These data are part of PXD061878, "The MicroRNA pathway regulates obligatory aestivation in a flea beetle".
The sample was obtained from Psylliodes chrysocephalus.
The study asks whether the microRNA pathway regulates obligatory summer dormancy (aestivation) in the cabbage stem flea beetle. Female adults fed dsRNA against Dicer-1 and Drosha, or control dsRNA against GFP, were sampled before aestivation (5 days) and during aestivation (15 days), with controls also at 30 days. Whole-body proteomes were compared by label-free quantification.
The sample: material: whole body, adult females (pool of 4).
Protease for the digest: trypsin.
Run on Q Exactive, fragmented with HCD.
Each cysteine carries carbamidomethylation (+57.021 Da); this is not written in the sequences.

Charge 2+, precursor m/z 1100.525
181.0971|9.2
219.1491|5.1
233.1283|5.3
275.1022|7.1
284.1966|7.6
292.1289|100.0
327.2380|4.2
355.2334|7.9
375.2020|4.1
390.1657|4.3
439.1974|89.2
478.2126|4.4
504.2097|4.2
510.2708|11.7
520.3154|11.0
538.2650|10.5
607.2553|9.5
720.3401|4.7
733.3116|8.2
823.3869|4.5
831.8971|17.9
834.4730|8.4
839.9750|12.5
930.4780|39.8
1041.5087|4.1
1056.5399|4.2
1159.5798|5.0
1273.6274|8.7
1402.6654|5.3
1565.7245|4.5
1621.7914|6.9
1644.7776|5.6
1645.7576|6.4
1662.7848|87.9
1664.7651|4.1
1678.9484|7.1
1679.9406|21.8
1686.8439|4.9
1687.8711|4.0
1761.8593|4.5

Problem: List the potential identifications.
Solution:
1. YQFVPYENTQPLIEDSEK [99%]

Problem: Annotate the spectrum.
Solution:
mz,ion
275.1022,b2-NH3+
292.1289,b2+
375.2020,int QFV
390.1657,int PYE
439.1974,b3+
478.2126,y4+
504.2097,int PYEN
510.2708,a4+
538.2650,b4+
607.2553,y5+
720.3401,y6+
733.3116,int PYENTQ
823.3869,y14-NH3++
831.8971,y14++
930.4780,y8+
1041.5087,y9-NH3+
1159.5798,y10+
1273.6274,y11+
1402.6654,y12+
1565.7245,y13+
1644.7776,y14-H2O+
1645.7576,y14-NH3+
1662.7848,y14+
1761.8593,y15+